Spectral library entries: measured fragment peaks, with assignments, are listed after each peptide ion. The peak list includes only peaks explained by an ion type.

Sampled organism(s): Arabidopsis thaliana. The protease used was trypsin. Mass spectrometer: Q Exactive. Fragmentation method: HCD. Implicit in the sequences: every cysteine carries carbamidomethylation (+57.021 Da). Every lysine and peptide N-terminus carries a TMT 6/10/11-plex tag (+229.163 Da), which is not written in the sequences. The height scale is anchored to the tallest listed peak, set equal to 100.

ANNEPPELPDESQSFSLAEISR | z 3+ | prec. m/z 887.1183
120.0827 11 immonium F
175.1222 15 y1+
201.0900 7 int AE
213.0903 27 int PD
227.1058 9 int EP
230.1731 40 whole tag
262.1552 9 y2+
301.2128 6 b1+
324.1606 28 int EPP
342.1360 19 int PDE
375.2417 13 y3+
415.2582 11 b2+
437.2441 5 int PPEL
504.2850 10 y4+
529.3052 27 b3+
575.3257 14 y5+
630.3531 22 a4+
631.3478 6 a4+ 13C
658.3448 100 b4+
688.4099 9 y6+
755.4061 11 b5+
775.4393 25 y7+
922.5196 18 y8+
923.5091 8 y8+ 13C
953.5048 14 a7+
981.4984 51 b7+
1009.5489 29 y9+
1094.5924 32 b8+
1137.6141 7 y10+
1224.6443 18 y11+
1225.6304 11 y11+ 13C
1353.6912 9 y12+
1565.7809 20 y14+
P(correct): 99%

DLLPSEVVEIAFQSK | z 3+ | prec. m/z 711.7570
120.0821 31 immonium F
183.1519 23 int LP-CO
211.1462 20 int LP
229.1212 21 int EV
230.1734 44 whole tag
376.2811 50 y1+
463.3146 63 y2+
571.3718 99 b3+
573.3695 14 y3-H2O+
591.3735 36 y3+
738.4476 61 y4+
809.4810 24 y5+
884.5037 96 b6+
885.5101 100 b6+ 13C
983.5783 50 b7+
P(correct): 99%